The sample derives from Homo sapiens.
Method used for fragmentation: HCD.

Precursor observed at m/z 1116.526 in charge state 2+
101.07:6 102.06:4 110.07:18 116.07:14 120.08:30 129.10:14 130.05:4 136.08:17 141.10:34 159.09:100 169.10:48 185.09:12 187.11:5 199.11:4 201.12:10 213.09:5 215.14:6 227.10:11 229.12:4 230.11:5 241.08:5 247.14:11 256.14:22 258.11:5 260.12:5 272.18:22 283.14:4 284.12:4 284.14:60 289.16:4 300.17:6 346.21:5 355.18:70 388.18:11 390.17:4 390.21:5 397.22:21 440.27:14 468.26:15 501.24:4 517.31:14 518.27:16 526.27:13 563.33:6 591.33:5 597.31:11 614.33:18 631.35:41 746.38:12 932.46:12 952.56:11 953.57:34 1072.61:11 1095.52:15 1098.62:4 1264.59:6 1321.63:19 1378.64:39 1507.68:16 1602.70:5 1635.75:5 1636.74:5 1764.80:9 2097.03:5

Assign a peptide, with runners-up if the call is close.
{"APWIEQEGPEYWDLQTRN": 0.99}

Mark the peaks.
101.07: imm(Q), 102.06: imm(E), 136.08: imm(Y), 141.10: a2, 159.09: imm(W), 169.10: b2, 199.11: PE-CO internal, 201.12: DL-CO internal, 227.10: PE internal, 229.12: DL internal, 230.11: QT internal, 256.14: PW-CO internal, 258.11: EQ internal, 272.18: WI-CO internal, 284.12: EGP internal, 284.14: PW internal, 289.16: y2, 300.17: WI internal, 355.18: b3, 390.17: PEY internal, 390.21: y3, 397.22: PWI internal, 440.27: a4, 468.26: b4, 501.24: y4-NH3, 518.27: y4, 526.27: PWIE internal, 597.31: b5, 614.33: y5-NH3, 631.35: y5, 746.38: y6, 932.46: y7, 1095.52: y8, 1321.63: y10, 1378.64: y11, 1507.68: y12, 1635.75: y13, 1764.80: y14

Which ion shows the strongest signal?
You are looking at imm(W) at m/z 159.09, which corresponds to the immonium ion of tryptophan.

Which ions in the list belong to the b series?
b2, b3, b4 and b5.

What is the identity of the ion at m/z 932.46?
m/z 932.46 corresponds to y7, i.e. the last 7 residues (WDLQTRN), charge 1+.